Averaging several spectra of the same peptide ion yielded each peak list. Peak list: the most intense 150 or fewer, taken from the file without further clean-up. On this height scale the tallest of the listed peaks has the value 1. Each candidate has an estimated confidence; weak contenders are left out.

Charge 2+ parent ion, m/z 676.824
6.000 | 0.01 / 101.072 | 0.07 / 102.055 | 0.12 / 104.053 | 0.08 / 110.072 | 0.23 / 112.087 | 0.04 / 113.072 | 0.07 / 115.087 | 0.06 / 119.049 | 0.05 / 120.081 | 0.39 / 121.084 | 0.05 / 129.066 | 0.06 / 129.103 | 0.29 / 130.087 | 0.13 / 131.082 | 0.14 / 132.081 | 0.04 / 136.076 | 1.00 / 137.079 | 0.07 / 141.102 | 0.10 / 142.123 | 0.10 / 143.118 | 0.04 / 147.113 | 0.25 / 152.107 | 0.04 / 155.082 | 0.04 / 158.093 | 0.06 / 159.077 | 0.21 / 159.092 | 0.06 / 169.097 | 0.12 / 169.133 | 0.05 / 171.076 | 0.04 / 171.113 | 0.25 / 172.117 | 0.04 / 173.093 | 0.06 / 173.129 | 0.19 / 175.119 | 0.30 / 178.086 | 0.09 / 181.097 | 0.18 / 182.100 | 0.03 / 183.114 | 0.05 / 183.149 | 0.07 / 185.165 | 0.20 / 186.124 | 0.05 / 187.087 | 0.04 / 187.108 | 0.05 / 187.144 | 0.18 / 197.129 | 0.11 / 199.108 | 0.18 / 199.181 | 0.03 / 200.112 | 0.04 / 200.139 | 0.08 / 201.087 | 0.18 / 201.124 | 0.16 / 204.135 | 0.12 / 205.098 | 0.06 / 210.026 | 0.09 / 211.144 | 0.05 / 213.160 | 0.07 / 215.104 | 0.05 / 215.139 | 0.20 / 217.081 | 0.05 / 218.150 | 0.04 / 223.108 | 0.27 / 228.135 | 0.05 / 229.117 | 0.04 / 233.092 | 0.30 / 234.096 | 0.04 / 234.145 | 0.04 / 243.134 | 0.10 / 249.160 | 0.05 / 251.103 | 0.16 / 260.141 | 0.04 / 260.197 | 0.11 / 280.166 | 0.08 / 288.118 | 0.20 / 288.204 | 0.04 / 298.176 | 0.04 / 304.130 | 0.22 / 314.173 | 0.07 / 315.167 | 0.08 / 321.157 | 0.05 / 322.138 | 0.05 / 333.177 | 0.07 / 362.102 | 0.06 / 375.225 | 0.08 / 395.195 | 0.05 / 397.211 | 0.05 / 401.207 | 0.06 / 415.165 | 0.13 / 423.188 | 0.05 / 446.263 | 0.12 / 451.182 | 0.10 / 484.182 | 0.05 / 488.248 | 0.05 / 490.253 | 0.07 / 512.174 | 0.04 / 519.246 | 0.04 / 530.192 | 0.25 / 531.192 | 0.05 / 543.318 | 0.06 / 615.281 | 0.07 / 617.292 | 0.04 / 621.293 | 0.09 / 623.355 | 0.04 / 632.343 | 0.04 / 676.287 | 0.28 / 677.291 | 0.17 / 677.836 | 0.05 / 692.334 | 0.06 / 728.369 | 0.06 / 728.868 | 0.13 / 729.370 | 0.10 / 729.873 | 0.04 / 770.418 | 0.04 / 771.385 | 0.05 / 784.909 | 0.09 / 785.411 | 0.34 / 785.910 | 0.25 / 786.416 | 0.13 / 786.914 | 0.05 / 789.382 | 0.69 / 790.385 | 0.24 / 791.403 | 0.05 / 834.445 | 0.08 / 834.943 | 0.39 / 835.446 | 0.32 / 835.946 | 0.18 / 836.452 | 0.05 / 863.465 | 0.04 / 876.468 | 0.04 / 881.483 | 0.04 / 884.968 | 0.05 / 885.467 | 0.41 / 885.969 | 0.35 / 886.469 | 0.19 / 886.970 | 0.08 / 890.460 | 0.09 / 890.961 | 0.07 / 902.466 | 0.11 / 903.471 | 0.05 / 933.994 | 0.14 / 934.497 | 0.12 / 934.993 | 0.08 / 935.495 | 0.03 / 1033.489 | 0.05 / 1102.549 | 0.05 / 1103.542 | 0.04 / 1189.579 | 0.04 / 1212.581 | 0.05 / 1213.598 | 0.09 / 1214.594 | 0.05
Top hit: YSAELPAMDDLK (99%)
Modifications: none
Calculated mass: 1351.6330 Da
Backbone bonds with an ion: 11 of 11
Peak labels: 147.113: y1; 260.197: y2; 375.225: y3; 490.253: y4; 621.293: y5; 692.334: y6; 789.382: y7; 395.195: y7++; 902.466: y8; 1102.549: y10; 1189.579: y11; 251.103: b2; 322.138: b3; 451.182: b4; 129.103: y1-H2O; 130.087: y1-NH3; 233.092: b2-H2O; 304.130: b3-H2O; 223.108: a2; 423.188: a4; 288.118: SAE internal; 314.173: AEL internal; 362.102: MDD internal; 401.207: SAEL internal; 415.165: PAMD internal; 530.192: PAMDD internal; 102.055: imm E; 104.053: imm M; 136.076: imm Y; 137.079: imm Y isotope; 234.096: b2-H2O isotope; 531.192: PAMDD internal isotope; 790.385: y7 isotope; 903.471: y8 isotope; 1103.542: y10 isotope

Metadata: The sample was obtained from Escherichia coli. Fragmentation method: HCD.